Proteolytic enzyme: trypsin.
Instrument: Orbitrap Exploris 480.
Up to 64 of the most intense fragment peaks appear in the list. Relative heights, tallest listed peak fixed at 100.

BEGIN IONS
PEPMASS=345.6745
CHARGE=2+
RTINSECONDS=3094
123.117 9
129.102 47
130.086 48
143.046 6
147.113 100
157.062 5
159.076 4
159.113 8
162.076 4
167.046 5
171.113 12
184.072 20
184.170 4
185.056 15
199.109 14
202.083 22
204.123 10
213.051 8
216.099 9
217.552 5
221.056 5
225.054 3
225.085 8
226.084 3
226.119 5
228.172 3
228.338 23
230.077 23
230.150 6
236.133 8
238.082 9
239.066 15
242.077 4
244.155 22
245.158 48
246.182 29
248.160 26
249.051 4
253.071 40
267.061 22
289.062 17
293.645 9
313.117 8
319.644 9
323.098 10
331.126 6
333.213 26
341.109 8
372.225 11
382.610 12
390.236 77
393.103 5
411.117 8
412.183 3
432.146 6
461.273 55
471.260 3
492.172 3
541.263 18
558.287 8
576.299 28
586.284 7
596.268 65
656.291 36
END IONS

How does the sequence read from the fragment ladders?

Precursor (2+) at m/z 345.6745: neutral mass 689.334 Da.

y ladder, starting at 19.018 for water plus a proton, read from the C-terminus:
y1 147.113: +128.095 = K
y2 246.182: +99.069 = V
y3 333.213: +87.031 = S
y4 390.236: +57.023 = G
y5 461.273: +71.037 = A
y6 576.299: +115.026 = D
Difference between MH+ and the last y ion: 114.04 = N

Record: peptide NDAGSVK, matched; mass 689.334 Da, calculated.

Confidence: near certain
Annotated peaks:
129.10 → y1-H2O
130.09 → y1-NH3
147.11 → y1
202.08 → a2
213.05 → b2-NH3
216.10 → internal AGS
228.17 → y2-H2O
230.08 → b2
246.18 → y2
331.13 → internal DAGS
333.21 → y3
341.11 → b4-NH3
372.23 → y4-H2O
390.24 → y4
461.27 → y5
558.29 → y6-H2O
576.30 → y6